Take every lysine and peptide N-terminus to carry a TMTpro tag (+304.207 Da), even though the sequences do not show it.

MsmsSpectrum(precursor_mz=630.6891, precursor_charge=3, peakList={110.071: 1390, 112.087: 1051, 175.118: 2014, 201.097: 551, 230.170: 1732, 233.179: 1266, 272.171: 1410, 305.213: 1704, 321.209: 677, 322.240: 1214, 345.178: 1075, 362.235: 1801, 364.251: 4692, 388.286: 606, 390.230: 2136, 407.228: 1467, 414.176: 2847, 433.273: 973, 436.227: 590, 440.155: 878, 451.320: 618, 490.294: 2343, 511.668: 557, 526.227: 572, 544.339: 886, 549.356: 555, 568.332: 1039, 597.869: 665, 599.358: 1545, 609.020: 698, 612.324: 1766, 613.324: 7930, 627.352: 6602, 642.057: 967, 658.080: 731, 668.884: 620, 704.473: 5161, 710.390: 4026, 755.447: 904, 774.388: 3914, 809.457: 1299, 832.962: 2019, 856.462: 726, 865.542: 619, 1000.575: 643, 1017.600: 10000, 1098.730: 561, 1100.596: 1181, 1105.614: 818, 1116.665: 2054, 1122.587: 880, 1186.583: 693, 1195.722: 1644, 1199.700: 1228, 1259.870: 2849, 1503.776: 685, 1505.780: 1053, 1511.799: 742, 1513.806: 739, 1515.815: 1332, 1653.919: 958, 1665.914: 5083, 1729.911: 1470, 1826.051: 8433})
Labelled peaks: 110.071 imm. H | 112.087 imm. R-NH3 | 175.118 y1 | 272.171 y2 | 305.213 intact tag | 362.235 b1 | 433.273 b2 | 490.294 b3 | 599.358 a4 | 627.352 b4 | 704.473 y3 | 710.390 b5-CH4SO | 774.388 b5 | 809.457 b6-CH4SO | 1000.575 y6-NH3 | 1017.600 y6 | 1116.665 y7 | 1122.587 b9-CH4SO | 1186.583 b9 | 1199.700 y8-CH4SO | 1511.799 y11-NH3
ID: GAGHM(ox)VPTDKPR
Confidence: 99%
Other possibilities: n/a
PTMs: oxidation on M5
Formula: C69[13C]14H138N20[15N]4O23S
Monoisotopic mass: 1889.0438 Da
Error: +0.9 ppm
Bonds covered: 9 of 11
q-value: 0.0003
Organism: Mus musculus

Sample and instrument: The sample was taken from Mus musculus. The sample: strain: C57BL/6J; genotype: wild type; mixed in run: ages 6, 15, 24 and 30 months. Proteins were subjected to digestion with trypsin. The mass spectrometer was Orbitrap Fusion Lumos.